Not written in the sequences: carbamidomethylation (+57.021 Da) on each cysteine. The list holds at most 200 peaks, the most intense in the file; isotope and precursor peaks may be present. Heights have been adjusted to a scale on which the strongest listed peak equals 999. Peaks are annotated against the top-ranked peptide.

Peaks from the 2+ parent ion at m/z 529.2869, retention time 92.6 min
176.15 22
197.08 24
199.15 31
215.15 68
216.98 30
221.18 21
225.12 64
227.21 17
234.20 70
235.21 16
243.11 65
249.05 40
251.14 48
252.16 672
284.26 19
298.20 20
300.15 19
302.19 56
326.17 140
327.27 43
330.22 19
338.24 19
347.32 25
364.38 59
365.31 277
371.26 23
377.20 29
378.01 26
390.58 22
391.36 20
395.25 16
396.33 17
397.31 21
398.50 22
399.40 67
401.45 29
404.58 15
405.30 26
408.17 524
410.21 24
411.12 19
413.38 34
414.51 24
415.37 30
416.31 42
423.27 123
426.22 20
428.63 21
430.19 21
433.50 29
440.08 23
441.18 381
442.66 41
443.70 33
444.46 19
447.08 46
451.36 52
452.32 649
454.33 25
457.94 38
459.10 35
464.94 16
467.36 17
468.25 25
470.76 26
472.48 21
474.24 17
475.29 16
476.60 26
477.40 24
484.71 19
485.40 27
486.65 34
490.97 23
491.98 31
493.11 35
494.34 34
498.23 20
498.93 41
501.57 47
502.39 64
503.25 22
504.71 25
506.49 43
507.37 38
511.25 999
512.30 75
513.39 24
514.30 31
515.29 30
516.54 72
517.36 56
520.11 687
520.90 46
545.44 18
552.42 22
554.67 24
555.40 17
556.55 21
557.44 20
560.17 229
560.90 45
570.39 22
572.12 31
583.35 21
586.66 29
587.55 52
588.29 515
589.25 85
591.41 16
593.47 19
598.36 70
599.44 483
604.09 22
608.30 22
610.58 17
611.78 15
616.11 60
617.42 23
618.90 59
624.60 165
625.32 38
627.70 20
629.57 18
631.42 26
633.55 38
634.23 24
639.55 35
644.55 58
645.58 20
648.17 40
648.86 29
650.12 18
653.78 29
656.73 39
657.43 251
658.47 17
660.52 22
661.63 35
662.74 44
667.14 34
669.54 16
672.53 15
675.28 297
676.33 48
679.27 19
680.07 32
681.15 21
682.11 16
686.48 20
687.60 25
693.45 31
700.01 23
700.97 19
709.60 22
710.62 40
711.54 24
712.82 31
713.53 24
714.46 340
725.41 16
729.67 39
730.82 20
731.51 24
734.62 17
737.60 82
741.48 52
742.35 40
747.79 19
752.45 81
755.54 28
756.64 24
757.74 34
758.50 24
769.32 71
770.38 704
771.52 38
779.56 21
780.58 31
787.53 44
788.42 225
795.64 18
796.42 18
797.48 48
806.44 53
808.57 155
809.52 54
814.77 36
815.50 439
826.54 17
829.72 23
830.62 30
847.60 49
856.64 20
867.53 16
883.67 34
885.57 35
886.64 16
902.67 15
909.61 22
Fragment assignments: 252.16 y2 +PK[Label:13C(6)15N(2)], 365.31 y3 +L, 452.32 y4 +S, 599.44 y5 +F, 714.46 y6 +D, 815.50 y7 +T, 408.17 y7++, 693.45 b6, 806.44 b7 +L, 326.17 b3-H2O, 441.18 b4-H2O, 588.29 b5-H2O, 675.28 b6-H2O, 788.42 b7-H2O, 215.15 a2, 520.11 precursor-H2O++, 589.25 b5-H2O iso1, 676.33 b6-H2O iso1
Sequence: ELTDFSLPK[Label:13C(6)15N(2)] (99%)
Precursor mass error: +0.9 ppm
Observed mass: 1056.559 Da

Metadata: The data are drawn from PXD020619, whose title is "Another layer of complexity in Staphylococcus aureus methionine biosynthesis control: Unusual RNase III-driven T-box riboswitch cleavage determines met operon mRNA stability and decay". Taxon: Staphylococcus aureus subsp. aureus str. Newman. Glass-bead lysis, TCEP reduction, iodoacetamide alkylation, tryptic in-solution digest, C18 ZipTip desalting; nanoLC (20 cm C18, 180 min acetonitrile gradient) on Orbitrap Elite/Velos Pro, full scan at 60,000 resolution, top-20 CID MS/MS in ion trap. Digestion: trypsin. Fragmentation = CID. The fragment scans are low resolution (about ±0.5 m/z).